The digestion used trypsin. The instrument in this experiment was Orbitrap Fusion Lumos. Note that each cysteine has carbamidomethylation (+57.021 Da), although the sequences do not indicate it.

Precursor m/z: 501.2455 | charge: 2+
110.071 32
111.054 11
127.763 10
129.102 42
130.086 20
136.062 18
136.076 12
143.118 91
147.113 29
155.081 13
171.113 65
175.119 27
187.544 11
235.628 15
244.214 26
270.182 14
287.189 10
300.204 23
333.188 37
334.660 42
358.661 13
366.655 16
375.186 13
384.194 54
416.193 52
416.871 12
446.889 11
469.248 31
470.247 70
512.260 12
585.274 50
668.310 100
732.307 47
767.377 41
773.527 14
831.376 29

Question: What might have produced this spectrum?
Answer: GLVM[Oxidation]DHGTR
Posterior probability: 99%

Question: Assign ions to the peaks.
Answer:
* 175.119 = y1+ +R
* 333.188 = y3+ +GT
* 470.247 = y4+ +H
* 235.628 = y4++
* 585.274 = y5+ +D
* 732.307 = y6+ +M[Oxidation]
* 366.655 = y6++
* 831.376 = y7+ +V
* 416.193 = y7++
* 171.113 = b2+ +GL
* 270.182 = b3+ +V
* 668.310 = y6-CH4SO+
* 334.660 = y6-CH4SO++
* 767.377 = y7-CH4SO+
* 384.194 = y7-CH4SO++
* 143.118 = a2+
* 469.248 = parent-CH4SO++
* 110.071 = Imm-H

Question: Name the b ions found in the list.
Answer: b2 and b3.

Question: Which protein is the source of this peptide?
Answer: T-complex protein 1 subunit zeta (EHI_178980, C4LUW1), residues 789 to 797 (not unique: other genes encoding it, 1).

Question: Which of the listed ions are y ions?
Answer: y1, y3, y4, y5, y6 and y7.